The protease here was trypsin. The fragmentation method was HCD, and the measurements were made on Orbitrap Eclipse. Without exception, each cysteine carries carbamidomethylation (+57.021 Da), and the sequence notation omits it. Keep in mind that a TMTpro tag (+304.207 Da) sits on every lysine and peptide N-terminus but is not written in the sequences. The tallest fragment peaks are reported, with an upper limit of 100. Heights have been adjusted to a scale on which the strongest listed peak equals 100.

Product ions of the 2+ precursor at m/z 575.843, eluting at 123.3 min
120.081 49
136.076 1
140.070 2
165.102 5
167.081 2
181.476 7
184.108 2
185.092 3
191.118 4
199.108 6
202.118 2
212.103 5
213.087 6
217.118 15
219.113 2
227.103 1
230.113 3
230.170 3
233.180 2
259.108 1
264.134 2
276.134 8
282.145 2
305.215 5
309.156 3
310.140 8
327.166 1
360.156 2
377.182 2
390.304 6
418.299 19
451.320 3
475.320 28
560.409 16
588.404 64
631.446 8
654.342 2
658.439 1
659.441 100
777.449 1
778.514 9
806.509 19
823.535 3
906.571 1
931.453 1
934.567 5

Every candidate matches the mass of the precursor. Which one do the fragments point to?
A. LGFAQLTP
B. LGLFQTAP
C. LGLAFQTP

Best fit: C

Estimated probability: 0.99
Annotated peaks: 217.12 [y2 +TP], 418.30 [b1 +L], 475.32 [b2 +G], 588.40 [b3 +L], 659.44 [b4 +A], 806.51 [b5 +F], 934.57 [b6 +Q], 199.11 [y2-H2O], 327.17 [y3-H2O], 390.30 [a1], 560.41 [a3], 631.45 [a4], 778.51 [a5], 906.57 [a6], 191.12 [int. AF-CO], 202.12 [int. QT-CO], 212.10 [int. QT-H2O], 219.11 [int. AF], 230.11 [int. QT], 276.13 [int. FQ], 377.18 [int. FQT], 120.08 [imm(F)], 305.22 [cleaved tag]